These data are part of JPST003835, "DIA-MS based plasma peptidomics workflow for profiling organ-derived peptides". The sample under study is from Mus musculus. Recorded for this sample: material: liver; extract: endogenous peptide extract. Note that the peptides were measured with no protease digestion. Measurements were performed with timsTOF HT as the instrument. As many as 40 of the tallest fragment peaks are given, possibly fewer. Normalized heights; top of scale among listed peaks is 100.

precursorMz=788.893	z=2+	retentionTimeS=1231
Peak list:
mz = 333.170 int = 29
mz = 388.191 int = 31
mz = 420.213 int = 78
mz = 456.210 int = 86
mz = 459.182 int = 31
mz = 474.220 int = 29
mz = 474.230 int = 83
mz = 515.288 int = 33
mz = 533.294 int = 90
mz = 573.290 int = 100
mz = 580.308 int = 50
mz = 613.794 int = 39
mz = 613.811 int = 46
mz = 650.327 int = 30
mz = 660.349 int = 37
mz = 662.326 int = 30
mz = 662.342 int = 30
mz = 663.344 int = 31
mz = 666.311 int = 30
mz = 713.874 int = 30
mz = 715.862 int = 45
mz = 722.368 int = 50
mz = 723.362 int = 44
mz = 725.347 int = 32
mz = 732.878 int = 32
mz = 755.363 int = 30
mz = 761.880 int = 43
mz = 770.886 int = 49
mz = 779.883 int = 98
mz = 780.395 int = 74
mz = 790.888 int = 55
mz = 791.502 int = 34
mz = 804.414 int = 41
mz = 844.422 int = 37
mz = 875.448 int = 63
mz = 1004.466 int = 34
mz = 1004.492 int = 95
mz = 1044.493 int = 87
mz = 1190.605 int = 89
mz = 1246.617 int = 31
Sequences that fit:
  [Acetyl]-SEKSVEAAAELSAKD [0.99]
Formula: C65H109N17O28; Monoisotopic mass: 1575.7628 Da; Backbone bonds with an ion: 9 of 14; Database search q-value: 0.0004; Order not shown by the fragments: S1-K3, S12-K14
Identified fragments: 420.213 (y4), 456.210 (b4-H2O), 474.220 (b4), 515.288 (y5-H2O), 533.294 (y5), 573.290 (b5), 613.794 (b12-H2O^2), 662.342 (y6), 715.862 (y14-NH3^2), 722.368 (b14^2), 755.363 (b7-H2O), 779.883 (prec-H2O^2), 804.414 (y8), 875.448 (y9), 1004.492 (y10), 1044.493 (b10), 1190.605 (y12)